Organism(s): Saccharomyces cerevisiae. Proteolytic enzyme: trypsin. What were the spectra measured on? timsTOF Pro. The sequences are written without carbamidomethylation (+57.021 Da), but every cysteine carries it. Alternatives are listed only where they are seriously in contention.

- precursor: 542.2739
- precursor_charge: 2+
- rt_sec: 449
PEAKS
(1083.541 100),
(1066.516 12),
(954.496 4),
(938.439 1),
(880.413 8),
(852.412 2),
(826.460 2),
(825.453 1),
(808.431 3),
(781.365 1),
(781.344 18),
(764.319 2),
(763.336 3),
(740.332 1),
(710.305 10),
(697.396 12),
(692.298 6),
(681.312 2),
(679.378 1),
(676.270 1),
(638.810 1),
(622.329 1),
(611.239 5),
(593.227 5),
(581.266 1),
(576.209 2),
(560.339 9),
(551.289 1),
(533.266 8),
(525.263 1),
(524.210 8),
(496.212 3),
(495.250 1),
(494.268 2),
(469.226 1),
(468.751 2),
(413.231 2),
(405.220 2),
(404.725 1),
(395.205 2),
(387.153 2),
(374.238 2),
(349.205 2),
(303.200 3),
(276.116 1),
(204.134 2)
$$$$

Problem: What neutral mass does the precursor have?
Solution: The value is 1082.533 Da, the product of (m/z − 1.00728) and 2.

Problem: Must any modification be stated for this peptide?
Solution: Yes, the peptide carries acetylation on the N-terminus.

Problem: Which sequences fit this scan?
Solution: (+42.01)-SEQHSVAVGK
How sure: 0.99

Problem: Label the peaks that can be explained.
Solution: 1083.541 [prec], 781.344 [b7], 697.396 [y7], 710.305 [b6], 560.339 [y6], 524.210 [b4], 533.266 [prec-H2O++], 880.413 [b8], 692.298 [b6-H2O], 611.239 [b5], 593.227 [b5-H2O], 954.496 [y9], 496.212 [a4], 303.200 [y3], 763.336 [b7-H2O], 808.431 [y8-NH3], 374.238 [y4], 413.231 [y8++], 764.319 [b7-NH3], 204.134 [y2], 349.205 [y7++], 852.412 [a8], 395.205 [HSVA internal], 468.751 [y9-H2O++], 387.153 [b3], 679.378 [y7-H2O], 825.453 [y8], 469.226 [b9++]

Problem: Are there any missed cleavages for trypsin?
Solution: No site was missed.

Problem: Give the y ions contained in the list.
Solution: y2, y3, y4, y6, y7, y8 and y9.